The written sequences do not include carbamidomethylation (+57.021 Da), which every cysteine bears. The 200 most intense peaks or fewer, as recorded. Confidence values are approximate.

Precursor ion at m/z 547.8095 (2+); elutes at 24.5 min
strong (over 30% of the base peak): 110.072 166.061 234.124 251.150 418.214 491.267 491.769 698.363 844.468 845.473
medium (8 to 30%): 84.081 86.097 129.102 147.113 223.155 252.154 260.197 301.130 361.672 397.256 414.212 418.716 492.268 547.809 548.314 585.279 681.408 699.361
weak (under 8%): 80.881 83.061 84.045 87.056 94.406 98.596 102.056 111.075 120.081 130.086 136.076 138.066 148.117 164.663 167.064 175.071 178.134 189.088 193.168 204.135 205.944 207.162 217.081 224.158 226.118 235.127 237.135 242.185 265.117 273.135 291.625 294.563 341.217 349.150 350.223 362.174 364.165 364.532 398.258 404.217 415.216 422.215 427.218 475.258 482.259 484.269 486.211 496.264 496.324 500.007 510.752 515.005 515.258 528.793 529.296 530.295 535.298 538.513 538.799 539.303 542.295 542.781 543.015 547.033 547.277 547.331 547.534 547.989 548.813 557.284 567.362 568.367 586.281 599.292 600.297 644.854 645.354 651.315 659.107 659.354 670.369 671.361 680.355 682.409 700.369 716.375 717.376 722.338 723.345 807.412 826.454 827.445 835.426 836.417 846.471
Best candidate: IHYNAVHLK
Confidence: very high, 99%
Could also be: none
Molecular formula: C51H79N15O12
Share of listed intensity explained: 73%
Measured neutral mass: 1093.604 Da
Matched peaks:
ion	m/z
imm. K-NH3	84.081
imm. L/I	86.097
imm. N	87.056
imm. H	110.072
imm. H iso1	111.075
y1-H2O+	129.102
y1-NH3+	130.086
imm. Y	136.076
y1+	147.113
y1+ iso1	148.117
a2+	223.155
a2+ iso1	224.158
int VH	237.135
y2-H2O+	242.185
b2+	251.150
b2+ iso1	252.154
y2+	260.197
int HY-CO	273.135
int HY	301.130
int YNA	349.150
y3+	397.256
y3+ iso1	398.258
b3+	414.212
b3+ iso1	415.216
b7++	418.214
b7++ iso1	418.716
int NAVH	422.215
int HYNA	486.211
y8++	491.267
y8++ iso1	491.769
y8++ iso2	492.268
y4+	496.324
p-H2O++	538.799
p++	547.809
p++ iso1	548.314
p++ iso2	548.813
y5+	567.362
y5+ iso1	568.367
b5+	599.292
b5+ iso1	600.297
a6+	670.369
b6-H2O+	680.355
y6+	681.408
y6+ iso1	682.409
b6+	698.363
b6+ iso1	699.361
b6+ iso2	700.369
y7-NH3+	827.445
b7+	835.426
y7+	844.468
y7+ iso1	845.473
y7+ iso2	846.471

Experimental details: Origin (species): Homo sapiens. Sample conditions: strain: U2OS; treatment: untreated; time: 0 h; extract: His10-SUMO-2 conjugate purification (denaturing). Proteolysis: trypsin. Acquired with HCD fragmentation.